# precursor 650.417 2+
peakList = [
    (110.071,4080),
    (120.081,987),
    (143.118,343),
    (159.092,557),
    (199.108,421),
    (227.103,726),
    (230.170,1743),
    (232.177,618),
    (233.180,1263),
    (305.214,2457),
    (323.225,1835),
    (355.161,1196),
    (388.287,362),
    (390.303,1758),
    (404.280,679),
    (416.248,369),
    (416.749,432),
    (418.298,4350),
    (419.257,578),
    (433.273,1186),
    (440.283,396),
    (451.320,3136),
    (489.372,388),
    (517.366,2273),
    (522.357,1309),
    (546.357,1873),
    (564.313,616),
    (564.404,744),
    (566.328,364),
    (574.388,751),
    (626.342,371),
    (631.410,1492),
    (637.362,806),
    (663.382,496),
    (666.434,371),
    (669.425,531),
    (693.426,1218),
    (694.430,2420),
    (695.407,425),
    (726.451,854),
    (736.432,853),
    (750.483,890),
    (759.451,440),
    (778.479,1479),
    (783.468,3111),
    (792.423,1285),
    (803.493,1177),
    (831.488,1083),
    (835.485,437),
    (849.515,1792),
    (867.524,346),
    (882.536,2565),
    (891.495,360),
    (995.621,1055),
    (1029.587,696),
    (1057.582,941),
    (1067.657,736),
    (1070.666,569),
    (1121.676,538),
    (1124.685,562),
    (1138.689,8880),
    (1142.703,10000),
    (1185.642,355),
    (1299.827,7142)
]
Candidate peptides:
1. [+304.2071]-LVGGFAK[+304.2071] | high, 99%
PTMs: a TMTpro tag on the N-terminus and a TMTpro tag on K7
Explained intensity: 40%
Cleavages seen: 6 of 6
From protein: Geranylgeranyl transferase type-1 subunit beta (Pggt1b, P53610)
Organism: Rattus norvegicus
Measured neutral mass: 1298.819 Da
Stretches of unproven order: none
Fragment ions: 1299.83 precursor; 418.30 b1; 451.32 y1; 783.47 y5; 882.54 y6; 305.21 intact tag; 517.37 b2; 849.52 b6; 390.30 a1; 631.41 b4; 778.48 b5; 522.36 y2; 120.08 F immonium; 750.48 a5; 726.45 y4; 574.39 b3; 669.43 y3; 489.37 a2

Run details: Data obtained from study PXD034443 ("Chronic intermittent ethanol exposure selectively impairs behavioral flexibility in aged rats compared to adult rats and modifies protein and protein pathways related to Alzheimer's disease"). Sample source (organism): Rattus norvegicus. Recorded for this sample: material: hippocampus; time: aged (70 weeks old at start); tmt mix: ethanol gavage and water gavage rats; fraction: 21. Protease: trypsin. These spectra were measured on Q Exactive HF.